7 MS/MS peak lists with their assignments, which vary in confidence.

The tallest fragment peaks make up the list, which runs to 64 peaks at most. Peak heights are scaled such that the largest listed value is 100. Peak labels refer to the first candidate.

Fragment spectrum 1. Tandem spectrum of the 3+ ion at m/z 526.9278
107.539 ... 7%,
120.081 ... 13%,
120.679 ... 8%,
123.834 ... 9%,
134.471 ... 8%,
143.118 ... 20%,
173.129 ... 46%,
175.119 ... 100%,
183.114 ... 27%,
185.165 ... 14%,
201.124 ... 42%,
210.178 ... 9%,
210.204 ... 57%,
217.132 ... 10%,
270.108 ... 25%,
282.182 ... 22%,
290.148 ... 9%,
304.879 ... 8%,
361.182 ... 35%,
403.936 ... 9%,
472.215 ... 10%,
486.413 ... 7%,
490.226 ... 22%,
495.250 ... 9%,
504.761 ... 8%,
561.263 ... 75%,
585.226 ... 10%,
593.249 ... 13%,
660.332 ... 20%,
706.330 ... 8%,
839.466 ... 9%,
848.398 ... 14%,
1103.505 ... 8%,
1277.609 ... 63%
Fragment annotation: 175.12 is y1; 290.15 is y2; 361.18 is y3; 490.23 is y4; 561.26 is y5; 660.33 is y6; 201.12 is b2; 593.25 is b6; 706.33 is b7; 848.40 is b9; 472.22 is y4-H2O; 183.11 is b2-H2O; 282.18 is b3-H2O; 173.13 is a2
Suggested sequence: LSVPGDIAAAVAEADR with an aluminium ion in place of three protons (+23.958 Da); the site is not settled
Match confidence: good
Other candidates: nothing close

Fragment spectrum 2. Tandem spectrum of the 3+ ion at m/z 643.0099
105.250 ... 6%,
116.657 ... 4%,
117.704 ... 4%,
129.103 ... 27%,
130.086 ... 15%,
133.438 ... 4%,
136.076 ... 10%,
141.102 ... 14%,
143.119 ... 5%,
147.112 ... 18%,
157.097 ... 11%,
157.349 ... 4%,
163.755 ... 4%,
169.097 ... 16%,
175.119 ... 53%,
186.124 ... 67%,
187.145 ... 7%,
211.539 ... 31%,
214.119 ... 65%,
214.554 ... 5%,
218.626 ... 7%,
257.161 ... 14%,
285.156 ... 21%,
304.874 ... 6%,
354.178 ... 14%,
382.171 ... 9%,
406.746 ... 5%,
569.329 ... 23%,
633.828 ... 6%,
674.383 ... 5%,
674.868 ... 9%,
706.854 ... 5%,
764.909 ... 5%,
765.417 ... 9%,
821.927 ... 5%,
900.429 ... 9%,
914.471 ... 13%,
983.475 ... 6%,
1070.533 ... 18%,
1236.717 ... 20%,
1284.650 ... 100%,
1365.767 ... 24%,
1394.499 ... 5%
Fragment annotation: 175.12 is y1; 406.75 is y6²⁺; 569.33 is y9²⁺; 1236.72 is y10; 1365.77 is y11; 764.91 is y12²⁺; 914.47 is y16²⁺; 157.10 is b2; 214.12 is b3; 285.16 is b4; 674.38 is y11-H2O²⁺; 674.87 is y11-NH3²⁺; 382.17 is b5-NH3; 129.10 is a2; 186.12 is a3; 257.16 is a4; 136.08 is imm Y
Suggested sequence: VGGANYQ(deam)VPVEVRPERR
Match confidence: good
Other candidates: nothing close
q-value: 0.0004

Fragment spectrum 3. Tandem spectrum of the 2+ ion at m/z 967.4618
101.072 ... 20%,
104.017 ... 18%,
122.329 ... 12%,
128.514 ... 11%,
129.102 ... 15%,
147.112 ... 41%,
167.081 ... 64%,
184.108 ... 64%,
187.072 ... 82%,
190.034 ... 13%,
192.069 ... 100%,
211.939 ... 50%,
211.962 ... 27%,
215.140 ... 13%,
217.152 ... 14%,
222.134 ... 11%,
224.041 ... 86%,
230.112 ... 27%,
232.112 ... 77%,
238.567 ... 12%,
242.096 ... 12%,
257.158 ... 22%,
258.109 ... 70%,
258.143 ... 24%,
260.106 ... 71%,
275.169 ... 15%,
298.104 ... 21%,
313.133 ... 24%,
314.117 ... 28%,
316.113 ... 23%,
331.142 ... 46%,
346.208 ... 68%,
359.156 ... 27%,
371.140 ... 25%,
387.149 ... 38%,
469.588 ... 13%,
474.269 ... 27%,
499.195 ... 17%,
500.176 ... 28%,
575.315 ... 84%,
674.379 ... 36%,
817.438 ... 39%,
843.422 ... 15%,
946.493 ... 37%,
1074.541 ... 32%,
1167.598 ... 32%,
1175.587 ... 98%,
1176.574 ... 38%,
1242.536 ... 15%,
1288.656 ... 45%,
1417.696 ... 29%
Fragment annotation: 147.11 is y1; 275.17 is y2; 346.21 is y3; 474.27 is y4; 575.32 is y5; 674.38 is y6; 817.44 is y7; 946.49 is y8; 1074.54 is y9; 1175.59 is y10; 1288.66 is y11; 1417.70 is y12; 260.11 is b2; 331.14 is b3; 129.10 is y1-H2O; 257.16 is y2-H2O; 258.14 is y2-NH3; 242.10 is b2-H2O; 313.13 is b3-H2O; 314.12 is b3-NH3; 371.14 is b4-NH3; 499.20 is b5-H2O; 500.18 is b5-NH3; 1242.54 is b11-H2O; 101.07 is a1; 232.11 is a2; 187.07 is int. GE; 215.14 is int. IT; 230.11 is int. TQ; 258.11 is int. QE; 298.10 is int. GEE-H2O; 316.11 is int. GEE; 359.16 is int. TQE; 387.15 is int. AGEE
Suggested sequence: QMAGEEITQEE(me)VTQAQK
Match confidence: good
Other candidates: QMAGEEITQE(me)EVTQAQK (speculative)
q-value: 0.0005

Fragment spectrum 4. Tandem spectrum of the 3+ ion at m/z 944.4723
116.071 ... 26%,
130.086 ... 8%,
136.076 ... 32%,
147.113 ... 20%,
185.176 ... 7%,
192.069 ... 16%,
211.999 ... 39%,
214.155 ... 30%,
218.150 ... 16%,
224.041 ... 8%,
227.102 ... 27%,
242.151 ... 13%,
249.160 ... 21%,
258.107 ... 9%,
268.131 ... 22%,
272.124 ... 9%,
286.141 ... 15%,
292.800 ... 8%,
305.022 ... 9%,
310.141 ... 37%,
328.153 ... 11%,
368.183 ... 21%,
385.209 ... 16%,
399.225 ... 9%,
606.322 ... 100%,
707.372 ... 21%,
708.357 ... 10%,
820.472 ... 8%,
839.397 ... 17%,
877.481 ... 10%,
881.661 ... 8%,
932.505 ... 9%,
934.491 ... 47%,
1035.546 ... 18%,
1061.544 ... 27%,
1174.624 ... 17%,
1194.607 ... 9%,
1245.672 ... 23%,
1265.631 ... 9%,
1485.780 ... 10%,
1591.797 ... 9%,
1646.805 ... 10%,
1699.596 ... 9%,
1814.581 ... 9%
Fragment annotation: 147.11 is y1; 218.15 is y2; 606.32 is y5; 707.37 is y6; 877.48 is y8; 934.49 is y9; 1035.55 is y10; 1591.80 is y16; 839.40 is b7; 130.09 is y1-NH3; 249.16 is a2; 227.10 is int. PE; 268.13 is int. PST-H2O; 286.14 is int. PST; 310.14 is int. PET-H2O; 328.15 is int. PET; 399.23 is int. IPST; 136.08 is imm Y
Suggested sequence: LYGYDNIPSTLPETAGTTGGLTPYQAK selected as M+3
Match confidence: good
Other candidates: nothing close
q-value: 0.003

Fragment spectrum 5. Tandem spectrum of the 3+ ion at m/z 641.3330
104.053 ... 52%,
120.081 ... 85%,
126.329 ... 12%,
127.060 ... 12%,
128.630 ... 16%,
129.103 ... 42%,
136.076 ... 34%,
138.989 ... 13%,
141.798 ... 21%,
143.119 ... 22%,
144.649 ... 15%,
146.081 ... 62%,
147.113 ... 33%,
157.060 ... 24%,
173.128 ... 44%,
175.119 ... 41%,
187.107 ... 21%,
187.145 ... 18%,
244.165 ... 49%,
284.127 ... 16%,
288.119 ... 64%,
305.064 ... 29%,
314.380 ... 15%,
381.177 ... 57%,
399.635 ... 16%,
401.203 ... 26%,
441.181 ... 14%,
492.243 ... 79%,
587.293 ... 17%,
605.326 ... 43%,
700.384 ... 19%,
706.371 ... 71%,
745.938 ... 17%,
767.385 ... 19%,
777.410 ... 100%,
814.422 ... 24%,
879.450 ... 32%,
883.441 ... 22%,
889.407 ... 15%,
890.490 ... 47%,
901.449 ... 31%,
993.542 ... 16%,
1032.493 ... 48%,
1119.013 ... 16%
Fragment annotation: 175.12 is y1; 492.24 is y4; 605.33 is y5; 706.37 is y6; 777.41 is y7; 890.49 is y8; 587.29 is b5; 700.38 is b6; 814.42 is b7; 901.45 is b8; 1032.49 is b9; 883.44 is b8-H2O; 104.05 is imm M
Suggested sequence: GRMEILNSMLATLSE(me)SR
Match confidence: good
Other candidates: nothing close
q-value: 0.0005

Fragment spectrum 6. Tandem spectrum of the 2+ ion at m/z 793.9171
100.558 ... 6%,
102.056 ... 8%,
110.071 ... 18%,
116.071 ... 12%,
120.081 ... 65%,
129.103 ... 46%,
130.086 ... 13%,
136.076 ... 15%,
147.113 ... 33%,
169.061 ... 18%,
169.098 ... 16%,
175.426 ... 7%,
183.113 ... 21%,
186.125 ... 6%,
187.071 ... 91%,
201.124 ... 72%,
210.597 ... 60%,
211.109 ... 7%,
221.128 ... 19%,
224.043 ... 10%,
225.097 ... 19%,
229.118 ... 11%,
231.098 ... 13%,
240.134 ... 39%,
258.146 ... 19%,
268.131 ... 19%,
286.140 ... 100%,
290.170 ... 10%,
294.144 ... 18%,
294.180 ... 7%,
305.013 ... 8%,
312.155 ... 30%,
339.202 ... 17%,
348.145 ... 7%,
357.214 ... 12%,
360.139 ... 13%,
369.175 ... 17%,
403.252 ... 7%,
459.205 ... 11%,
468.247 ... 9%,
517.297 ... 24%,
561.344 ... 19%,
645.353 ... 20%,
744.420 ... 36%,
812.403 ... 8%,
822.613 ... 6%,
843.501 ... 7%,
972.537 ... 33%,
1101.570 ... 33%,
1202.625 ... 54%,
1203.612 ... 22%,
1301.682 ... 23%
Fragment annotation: 147.11 is y1; 290.17 is y2; 403.25 is y3; 517.30 is y4; 645.35 is y5; 744.42 is y6; 843.50 is y7; 972.54 is y8; 1101.57 is y9; 1202.63 is y10; 1301.68 is y11; 187.07 is b2; 286.14 is b3; 129.10 is y1-H2O; 130.09 is y1-NH3; 169.06 is b2-H2O; 268.13 is b3-H2O; 468.25 is b5-H2O; 102.06 is a1; 258.15 is a3; 183.11 is int. VT-H2O; 201.12 is int. VT; 211.11 is int. EV-H2O; 229.12 is int. EV; 231.10 is int. TE; 357.21 is int. GVVT; 360.14 is int. TEE; 459.21 is int. VTEE
Suggested sequence: EGVVTEEVVQNIE(me)K
Match confidence: good
Other candidates: nothing close
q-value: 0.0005

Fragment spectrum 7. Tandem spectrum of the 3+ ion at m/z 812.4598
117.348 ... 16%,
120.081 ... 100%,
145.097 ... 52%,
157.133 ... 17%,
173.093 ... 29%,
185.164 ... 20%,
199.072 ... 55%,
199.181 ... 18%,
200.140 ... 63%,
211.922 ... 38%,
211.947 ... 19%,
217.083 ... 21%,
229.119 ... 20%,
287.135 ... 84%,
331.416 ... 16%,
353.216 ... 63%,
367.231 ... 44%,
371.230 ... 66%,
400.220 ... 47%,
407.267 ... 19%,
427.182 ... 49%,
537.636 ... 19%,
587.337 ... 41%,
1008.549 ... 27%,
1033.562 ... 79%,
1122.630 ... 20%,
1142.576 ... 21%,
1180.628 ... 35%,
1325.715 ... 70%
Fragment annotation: 587.34 is y5; 1008.55 is y9; 1325.72 is y12; 173.09 is b2; 287.14 is b3; 400.22 is b4; 145.10 is a2; 371.23 is int. GSLI; 120.08 is imm F
Suggested sequence: TANILLNGSLIGFIGQVHPSLE(me)K
Match confidence: speculative
Other candidates: nothing close

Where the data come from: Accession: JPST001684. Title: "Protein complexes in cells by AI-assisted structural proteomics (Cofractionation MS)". The sample was taken from Bacillus subtilis subsp. subtilis str. 168. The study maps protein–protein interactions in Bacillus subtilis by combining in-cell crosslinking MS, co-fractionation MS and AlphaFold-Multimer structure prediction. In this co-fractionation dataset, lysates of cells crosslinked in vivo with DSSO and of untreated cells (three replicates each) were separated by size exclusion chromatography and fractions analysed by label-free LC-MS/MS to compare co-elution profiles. The sample was digested using trypsin. The peptides were measured on Q Exactive.